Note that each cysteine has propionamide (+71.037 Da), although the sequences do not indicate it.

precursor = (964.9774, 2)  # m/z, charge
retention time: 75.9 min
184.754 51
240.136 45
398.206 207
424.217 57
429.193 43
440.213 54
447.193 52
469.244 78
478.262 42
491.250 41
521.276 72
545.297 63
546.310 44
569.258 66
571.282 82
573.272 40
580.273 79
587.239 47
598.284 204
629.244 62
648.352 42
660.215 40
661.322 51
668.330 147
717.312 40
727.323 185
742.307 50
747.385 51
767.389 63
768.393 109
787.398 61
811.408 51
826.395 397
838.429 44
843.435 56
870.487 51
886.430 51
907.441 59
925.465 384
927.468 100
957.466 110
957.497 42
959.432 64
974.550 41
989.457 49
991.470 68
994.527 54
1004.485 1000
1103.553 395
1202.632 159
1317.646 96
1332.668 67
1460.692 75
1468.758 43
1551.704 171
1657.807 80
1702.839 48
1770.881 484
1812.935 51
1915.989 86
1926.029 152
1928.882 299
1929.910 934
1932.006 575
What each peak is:
* 521.276 = y4
* 907.441 = y7 +EWA
* 1004.485 = y8 +P
* 1103.553 = y9 +V
* 1202.632 = y10 +V
* 1460.692 = y12 +EE
* 1770.881 = y16
* 398.206 = b5
* 469.244 = b6 +A
* 598.284 = b7 +E
* 727.323 = b8 +E
* 826.395 = b9 +V
* 925.465 = b10 +V
* 580.273 = b7-H2O
* 240.136 = int(PAA)
* 440.213 = int(PAAAE)
* 569.258 = int(PAAAEE)
First choice: ASPAAAEEVVPEWASCLK - confident, 99%
Formula: C85H133N21O28S
Matched intensity: 46%
Bond coverage: 9 of 17
Protein: Synaptopodin (SYNPO, Q8N3V7)
Protein positions: 684-701
Taxon: Homo sapiens

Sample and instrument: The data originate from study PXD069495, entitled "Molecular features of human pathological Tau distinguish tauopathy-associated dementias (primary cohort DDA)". The analysed material came from Homo sapiens. Experimental condition: material: cerebral cortex; clinical group: Alzheimer disease; extract: sarkosyl-insoluble fraction. The digesting enzyme was trypsin. For these measurements the instrument was timsTOF Pro.